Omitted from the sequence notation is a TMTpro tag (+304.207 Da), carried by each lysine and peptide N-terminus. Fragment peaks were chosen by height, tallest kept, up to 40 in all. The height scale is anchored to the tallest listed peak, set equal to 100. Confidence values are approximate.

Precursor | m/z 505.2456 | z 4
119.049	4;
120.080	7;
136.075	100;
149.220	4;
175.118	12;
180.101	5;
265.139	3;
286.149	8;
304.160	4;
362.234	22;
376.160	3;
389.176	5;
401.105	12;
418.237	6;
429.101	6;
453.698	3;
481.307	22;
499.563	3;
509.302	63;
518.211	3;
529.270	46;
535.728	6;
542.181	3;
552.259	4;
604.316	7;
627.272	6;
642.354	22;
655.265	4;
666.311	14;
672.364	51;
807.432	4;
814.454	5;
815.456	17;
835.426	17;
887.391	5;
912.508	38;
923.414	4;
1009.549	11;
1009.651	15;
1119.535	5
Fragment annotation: imm(F) = 120.080, imm(Y) = 136.075, y1 = 175.118, y4++ = 265.139, y2-H2O = 286.149, y2 = 304.160, b1 = 362.234, y6-H2O++ = 389.176, int M[+15.9949]QE[+23.9581] = 429.101, y7-NH3++ = 453.698, a2 = 481.307, b2 = 509.302, y4 = 529.270, y8++ = 535.728, int LM[+15.9949]QE[+23.9581] = 542.181, y5 = 642.354, b3 = 672.364, a4 = 807.432, b4 = 835.426, y7 = 923.414, y9-CH4SO = 1119.535
Candidate sequences:
1. GFYYLM[+15.9949]QELPQER with an aluminium ion in place of three protons (+23.958 Da); the site is not settled 0.90
From protein: Long-chain specific acyl-CoA dehydrogenase, mitochondrial (Acadl, P51174)
Location: 280-292
Taxon: Mus musculus
Measured neutral mass: 2016.953 Da

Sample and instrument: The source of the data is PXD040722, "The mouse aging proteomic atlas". This sample is of Mus musculus origin. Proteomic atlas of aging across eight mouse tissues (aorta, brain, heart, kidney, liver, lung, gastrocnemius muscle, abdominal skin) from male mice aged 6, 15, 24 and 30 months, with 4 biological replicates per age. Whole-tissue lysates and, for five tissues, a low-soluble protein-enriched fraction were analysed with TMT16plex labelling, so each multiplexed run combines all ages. Experimental condition: strain: C57BL/6J; genotype: wild type; mixed in run: ages 6, 15, 24 and 30 months. Proteins were digested with trypsin. Run on Orbitrap Fusion Lumos.